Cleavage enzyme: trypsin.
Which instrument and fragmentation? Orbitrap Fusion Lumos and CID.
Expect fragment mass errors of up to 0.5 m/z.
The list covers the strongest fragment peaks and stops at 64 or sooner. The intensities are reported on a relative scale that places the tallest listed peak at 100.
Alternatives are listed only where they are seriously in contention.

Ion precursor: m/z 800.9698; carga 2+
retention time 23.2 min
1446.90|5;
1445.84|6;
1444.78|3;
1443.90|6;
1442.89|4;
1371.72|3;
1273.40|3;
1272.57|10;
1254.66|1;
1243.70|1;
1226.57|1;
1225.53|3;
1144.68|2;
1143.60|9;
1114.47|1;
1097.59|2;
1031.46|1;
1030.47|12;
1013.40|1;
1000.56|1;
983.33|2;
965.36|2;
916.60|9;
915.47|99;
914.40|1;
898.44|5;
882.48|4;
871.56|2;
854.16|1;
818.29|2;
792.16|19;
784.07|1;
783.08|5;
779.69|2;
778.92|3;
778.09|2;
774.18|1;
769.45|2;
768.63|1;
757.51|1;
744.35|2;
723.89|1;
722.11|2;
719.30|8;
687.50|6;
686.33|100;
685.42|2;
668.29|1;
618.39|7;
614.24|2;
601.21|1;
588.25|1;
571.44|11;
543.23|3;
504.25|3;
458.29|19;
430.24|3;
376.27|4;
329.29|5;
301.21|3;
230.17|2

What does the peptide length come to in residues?
Residues: 10.

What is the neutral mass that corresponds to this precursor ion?
A neutral mass of 1599.925 Da follows from (m/z − 1.00728) × 2.

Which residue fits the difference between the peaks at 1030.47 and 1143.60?
A gap of 113.13 fits leucine or isoleucine (L/I), residue mass 113.08.

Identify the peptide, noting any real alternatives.
[TMT6plex]-VEIDPVTNQK[TMT6plex]
Confidence: 99%
Other possibilities: none close

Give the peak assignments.
y1+ 376.27, y2+ 504.25, y3+ 618.39, y4+ 719.30, y6+ 915.47, y7+ 1030.47, y8+ 1143.60, y9+ 1272.57, b1+ 329.29, b2+ 458.29, b3+ 571.44, b4+ 686.33, b6+ 882.48, b8+ 1097.59, b9+ 1225.53, y6-NH3+ 898.44, a1+ 301.21, a2+ 430.24, a3+ 543.23, parent-H2O++ 792.16, b4+ iso1 687.50, y6+ iso1 916.60, y7+ iso1 1031.46, y8+ iso1 1144.68, b9+ iso1 1226.57, y9+ iso1 1273.40

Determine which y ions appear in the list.
y1, y2, y3, y4, y6, y7, y8 and y9.

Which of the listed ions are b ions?
b1, b2, b3, b4, b6, b8 and b9.

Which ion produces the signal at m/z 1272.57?
mz=1272.57; ion=y9+; description=the last 9 residues (EIDPVTNQK), charge 1+